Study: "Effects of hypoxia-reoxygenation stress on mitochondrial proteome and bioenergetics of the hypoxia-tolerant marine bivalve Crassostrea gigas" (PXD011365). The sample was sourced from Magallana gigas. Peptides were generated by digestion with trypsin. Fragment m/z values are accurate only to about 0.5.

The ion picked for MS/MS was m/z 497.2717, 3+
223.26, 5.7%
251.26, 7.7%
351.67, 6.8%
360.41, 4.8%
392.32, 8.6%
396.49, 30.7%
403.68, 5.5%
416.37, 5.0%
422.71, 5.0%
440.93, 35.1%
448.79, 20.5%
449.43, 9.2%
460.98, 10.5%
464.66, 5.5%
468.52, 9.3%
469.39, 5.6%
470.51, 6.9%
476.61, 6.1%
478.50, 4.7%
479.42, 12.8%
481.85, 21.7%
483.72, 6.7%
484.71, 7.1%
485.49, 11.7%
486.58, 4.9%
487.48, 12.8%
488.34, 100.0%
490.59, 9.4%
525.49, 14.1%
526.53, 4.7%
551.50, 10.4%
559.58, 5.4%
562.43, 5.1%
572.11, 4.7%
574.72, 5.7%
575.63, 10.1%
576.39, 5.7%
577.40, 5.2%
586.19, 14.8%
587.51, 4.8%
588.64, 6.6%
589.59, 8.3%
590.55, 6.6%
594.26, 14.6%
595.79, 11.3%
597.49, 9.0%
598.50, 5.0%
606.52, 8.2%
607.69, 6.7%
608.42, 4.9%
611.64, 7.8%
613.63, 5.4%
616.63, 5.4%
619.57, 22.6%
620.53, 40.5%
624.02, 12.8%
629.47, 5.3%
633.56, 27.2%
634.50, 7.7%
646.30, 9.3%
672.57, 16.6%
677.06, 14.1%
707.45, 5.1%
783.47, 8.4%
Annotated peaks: 251.26: b2, 392.32: y6(2+), 422.71: b7(2+), 448.79: y7(2+) or b11(3+), 551.50: b9(2+), 594.26: b5, 620.53: y10(2+), 646.30: y5, 672.57: b11(2+), 677.06: y11(2+), 707.45: b6, 783.47: y6
Possible peptides: {"HILTEIHQEIEK": "confident"}
PTMs: none; Molecular formula: C66H108N18O21; Precursor error: -0.2 ppm; Share of listed intensity explained: 22%; Backbone bonds with an ion: 7 of 11; Residues the ladder does not order: L3-E5, Q8-E9, I10-E11